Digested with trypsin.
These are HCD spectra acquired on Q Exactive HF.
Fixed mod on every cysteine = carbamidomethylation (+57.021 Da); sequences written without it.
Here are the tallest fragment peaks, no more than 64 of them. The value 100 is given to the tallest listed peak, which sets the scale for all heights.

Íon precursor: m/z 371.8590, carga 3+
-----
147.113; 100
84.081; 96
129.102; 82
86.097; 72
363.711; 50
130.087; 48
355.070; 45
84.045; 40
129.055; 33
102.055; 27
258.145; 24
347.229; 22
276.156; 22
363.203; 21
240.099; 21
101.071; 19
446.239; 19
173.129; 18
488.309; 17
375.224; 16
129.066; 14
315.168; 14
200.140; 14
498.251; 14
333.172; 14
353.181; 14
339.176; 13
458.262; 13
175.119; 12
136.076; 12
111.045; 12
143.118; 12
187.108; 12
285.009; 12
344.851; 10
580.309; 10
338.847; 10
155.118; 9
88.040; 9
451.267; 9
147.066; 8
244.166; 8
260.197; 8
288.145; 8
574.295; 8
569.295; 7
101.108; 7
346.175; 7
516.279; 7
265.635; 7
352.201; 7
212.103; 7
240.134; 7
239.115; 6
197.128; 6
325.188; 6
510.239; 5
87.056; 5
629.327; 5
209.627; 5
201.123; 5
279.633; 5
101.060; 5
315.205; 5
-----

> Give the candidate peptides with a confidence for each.
KYAM[+15.9949]EQSIK, very strong

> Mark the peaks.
[(84.045, "Imm-E-H2O"), (84.081, "Imm-K-NH3"), (86.097, "Imm-L/I"), (101.071, "Imm-Q"), (101.108, "a1"), (102.055, "Imm-E"), (129.102, "y1-H2O"), (130.087, "y1-NH3"), (136.076, "Imm-Y"), (147.113, "y1"), (260.197, "y2"), (346.175, "b3-NH3"), (347.229, "y3"), (363.203, "b3"), (446.239, "b4-CH4SO"), (458.262, "y4-NH3"), (510.239, "b4")]

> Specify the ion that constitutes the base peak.
The ion y1 accounts for m/z 147.113: the last residue (K), charge 1+.